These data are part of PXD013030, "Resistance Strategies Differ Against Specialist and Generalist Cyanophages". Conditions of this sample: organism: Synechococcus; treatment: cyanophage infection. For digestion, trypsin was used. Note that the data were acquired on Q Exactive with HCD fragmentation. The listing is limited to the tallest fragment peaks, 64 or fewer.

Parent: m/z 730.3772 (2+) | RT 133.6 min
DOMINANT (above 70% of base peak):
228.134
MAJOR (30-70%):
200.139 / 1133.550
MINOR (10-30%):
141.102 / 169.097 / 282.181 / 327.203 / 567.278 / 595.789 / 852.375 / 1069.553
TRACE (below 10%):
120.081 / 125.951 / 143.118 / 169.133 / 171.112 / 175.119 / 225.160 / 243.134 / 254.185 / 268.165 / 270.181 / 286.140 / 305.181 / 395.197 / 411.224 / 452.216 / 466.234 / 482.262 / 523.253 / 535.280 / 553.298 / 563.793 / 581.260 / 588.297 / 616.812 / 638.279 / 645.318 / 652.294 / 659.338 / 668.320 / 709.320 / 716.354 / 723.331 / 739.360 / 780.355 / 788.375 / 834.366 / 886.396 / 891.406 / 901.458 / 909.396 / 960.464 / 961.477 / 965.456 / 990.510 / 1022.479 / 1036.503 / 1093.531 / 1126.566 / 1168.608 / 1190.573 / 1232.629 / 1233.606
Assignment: [Carbamidomethyl]-GLVPAIEAADAM[Oxidation]TK (confidence 0.70); else anything else (confidence 0.30)
Precursor neutral mass: 1458.740 Da
Peak annotations:
141.102 int(PA-CO)
169.097 int(PA)
200.139 a2
228.134 b2
243.134 int(IE)
268.165 int(VPA)
282.181 int(PAI)
327.203 b3
395.197 y3
411.224 int(PAIE)
466.234 y4
482.262 int(PAIEA)
535.280 y11-CH4SO^2
553.298 int(PAIEAA)
567.278 y11^2
581.260 y5
588.297 y6-CH4SO
616.812 y12^2
652.294 y6
659.338 y7-CH4SO
723.331 y7
788.375 y8-CH4SO
834.366 y8-H2O
852.375 y8
901.458 y9-CH4SO
965.456 y9
1036.503 y10
1069.553 y11-CH4SO
1133.550 y11
1232.629 y12